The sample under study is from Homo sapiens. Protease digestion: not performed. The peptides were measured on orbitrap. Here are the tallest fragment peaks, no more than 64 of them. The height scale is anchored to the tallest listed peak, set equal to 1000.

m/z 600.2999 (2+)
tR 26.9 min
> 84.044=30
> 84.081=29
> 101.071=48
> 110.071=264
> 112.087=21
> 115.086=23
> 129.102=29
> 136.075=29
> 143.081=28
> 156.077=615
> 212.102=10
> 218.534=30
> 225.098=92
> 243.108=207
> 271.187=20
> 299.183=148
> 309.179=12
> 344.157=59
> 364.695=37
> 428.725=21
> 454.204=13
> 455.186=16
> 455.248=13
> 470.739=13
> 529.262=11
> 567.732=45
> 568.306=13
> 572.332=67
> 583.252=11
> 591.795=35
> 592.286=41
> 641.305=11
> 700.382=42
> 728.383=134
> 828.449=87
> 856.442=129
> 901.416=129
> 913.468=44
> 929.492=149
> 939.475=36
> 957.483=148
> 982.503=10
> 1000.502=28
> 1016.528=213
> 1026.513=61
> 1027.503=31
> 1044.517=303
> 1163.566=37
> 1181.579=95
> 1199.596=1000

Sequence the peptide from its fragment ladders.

The precursor at m/z 600.2999, charge 2+, has a neutral mass of 1198.585 Da.

Starting from water plus a proton (19.018), the y series reads from the C-terminus:
y1 156.077: +137.059 = H
y2 243.108: +87.031 = S
y3 344.157: +101.049 = T
y(n) 901.416: +557.259 = an unread stretch
Delta mass, final y ion to intact peptide (MH+): 298.18 = an unread stretch

The b series goes from the N-terminus, and its starting value is a proton (1.007):
b2 143.081: +142.074 = maybe A + A
b3 299.183: +156.102 = R
b(n) 728.383: +429.200 = an unread stretch
b(n) 856.442: +128.059 = Q
b(n) 957.483: +101.041 = T
b(n) 1044.517: +87.034 = S
Difference between MH+ less water and the last b ion: 137.06 = H

From these steps alone: (142.074 Da)R(429.200 Da)QTSH.

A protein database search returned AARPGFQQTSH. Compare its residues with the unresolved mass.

The gap of 142.074 is AA, calculated 142.074.
The gap of 429.200 is PGFQ, calculated 429.201.
Whole peptide: calculated 1198.584 Da, measured 1198.585.

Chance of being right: 99%
Matched peaks: [(1199.60, "precursor+"), (156.08, "y1+"), (1044.52, "b10+"), (110.07, "imm. H"), (1016.53, "a10+"), (243.11, "y2+"), (929.49, "a9+"), (299.18, "b3+"), (957.48, "b9+"), (728.38, "b7+"), (901.42, "y8+"), (856.44, "b8+"), (225.10, "y2-H2O+"), (828.45, "a8+"), (1026.51, "b10-H2O+"), (344.16, "y3+"), (101.07, "imm. Q"), (364.70, "b7++"), (939.48, "b9-H2O+"), (1027.50, "b10-NH3+"), (84.04, "imm. Q-NH3"), (143.08, "b2+"), (115.09, "a2+"), (428.73, "b8++"), (112.09, "imm. R-NH3"), (271.19, "a3+"), (455.19, "y4-NH3+"), (470.74, "b9-NH3++"), (454.20, "y4-H2O+"), (583.25, "y5-NH3+"), (529.26, "y9++")]